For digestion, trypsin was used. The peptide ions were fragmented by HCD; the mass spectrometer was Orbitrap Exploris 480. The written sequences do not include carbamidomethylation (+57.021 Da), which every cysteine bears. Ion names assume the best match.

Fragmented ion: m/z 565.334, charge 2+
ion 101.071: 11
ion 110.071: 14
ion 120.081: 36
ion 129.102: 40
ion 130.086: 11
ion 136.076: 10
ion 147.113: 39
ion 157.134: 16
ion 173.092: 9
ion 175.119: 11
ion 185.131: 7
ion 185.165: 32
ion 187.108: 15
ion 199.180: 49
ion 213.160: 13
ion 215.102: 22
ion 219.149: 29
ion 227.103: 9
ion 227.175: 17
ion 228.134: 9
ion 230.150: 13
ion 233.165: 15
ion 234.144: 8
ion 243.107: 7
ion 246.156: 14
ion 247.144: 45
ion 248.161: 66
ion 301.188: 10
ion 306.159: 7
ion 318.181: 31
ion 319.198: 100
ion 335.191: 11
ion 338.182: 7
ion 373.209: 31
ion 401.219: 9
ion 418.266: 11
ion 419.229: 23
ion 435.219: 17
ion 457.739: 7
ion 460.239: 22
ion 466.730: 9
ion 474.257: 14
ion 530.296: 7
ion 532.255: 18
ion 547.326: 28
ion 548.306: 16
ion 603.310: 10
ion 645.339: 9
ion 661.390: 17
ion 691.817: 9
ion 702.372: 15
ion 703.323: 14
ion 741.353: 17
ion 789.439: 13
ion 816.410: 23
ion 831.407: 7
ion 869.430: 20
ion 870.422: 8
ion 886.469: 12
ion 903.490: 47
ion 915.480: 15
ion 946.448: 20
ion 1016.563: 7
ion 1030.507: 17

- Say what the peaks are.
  {"248.161": "y2", "199.180": "a2", "903.490": "y8", "129.102": "y1-H2O", "147.113": "y1", "661.390": "y6", "227.175": "b2", "548.306": "y5", "230.150": "y2-H2O", "789.439": "y7", "886.469": "y8-NH3", "101.071": "Imm-Q", "130.086": "y1-NH3", "335.191": "y3", "530.296": "y5-H2O", "1016.563": "y9"}

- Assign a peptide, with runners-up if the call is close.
  #1 LLNQLNVSTK - 99%
Probable second peptide in the scan: VDVNDLTPEK [z=2] - b2 215.102, y3 373.209, y4 474.257, y7 816.410, y8 915.480, y9 1030.507